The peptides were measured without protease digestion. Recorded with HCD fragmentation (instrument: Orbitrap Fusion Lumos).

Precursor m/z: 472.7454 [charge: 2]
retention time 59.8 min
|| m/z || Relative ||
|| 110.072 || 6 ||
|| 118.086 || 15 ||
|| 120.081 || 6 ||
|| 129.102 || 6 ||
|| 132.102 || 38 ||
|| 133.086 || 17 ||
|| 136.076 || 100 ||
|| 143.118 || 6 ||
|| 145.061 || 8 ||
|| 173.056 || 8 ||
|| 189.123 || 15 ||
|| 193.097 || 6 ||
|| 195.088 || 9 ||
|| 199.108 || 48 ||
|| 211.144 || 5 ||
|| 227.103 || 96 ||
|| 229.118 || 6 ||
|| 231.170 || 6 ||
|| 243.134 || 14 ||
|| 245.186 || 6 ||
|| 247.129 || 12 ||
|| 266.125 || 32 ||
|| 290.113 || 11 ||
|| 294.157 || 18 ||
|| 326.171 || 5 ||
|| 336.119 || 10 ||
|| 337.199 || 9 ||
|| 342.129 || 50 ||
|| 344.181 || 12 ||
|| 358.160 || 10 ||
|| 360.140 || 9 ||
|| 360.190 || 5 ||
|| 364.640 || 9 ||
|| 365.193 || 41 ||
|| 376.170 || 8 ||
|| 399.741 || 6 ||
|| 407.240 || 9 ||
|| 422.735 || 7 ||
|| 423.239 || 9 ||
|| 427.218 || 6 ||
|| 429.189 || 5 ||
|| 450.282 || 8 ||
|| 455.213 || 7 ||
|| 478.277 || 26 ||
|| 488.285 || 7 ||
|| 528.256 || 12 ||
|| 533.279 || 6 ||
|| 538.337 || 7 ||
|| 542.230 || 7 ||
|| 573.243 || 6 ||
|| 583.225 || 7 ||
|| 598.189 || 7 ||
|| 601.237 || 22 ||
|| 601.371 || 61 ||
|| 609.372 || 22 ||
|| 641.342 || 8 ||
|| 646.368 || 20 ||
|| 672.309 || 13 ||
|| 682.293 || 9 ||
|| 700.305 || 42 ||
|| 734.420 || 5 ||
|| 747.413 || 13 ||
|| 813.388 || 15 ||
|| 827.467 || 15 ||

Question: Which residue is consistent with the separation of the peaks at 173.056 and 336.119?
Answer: Here the gap is 163.063, a match for tyrosine (Y) with its residue mass of 163.063.

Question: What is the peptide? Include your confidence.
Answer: DGYAGHVII
Estimated confidence: 0.99

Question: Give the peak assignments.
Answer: y1 (132.102), y2 (245.186), y5 (538.337), y6 (609.372), b2 (173.056), b3 (336.119), b6 (601.237), b7 (700.305), b8 (813.388), b6-H2O (583.225), b7-H2O (682.293), a2 (145.061), a6 (573.243), a7 (672.309), internal AGH (266.125), internal GHV (294.157), internal AGHV (365.193), internal GHVI (407.240), internal YAGH (429.189), imm H (110.072), imm Y (136.076)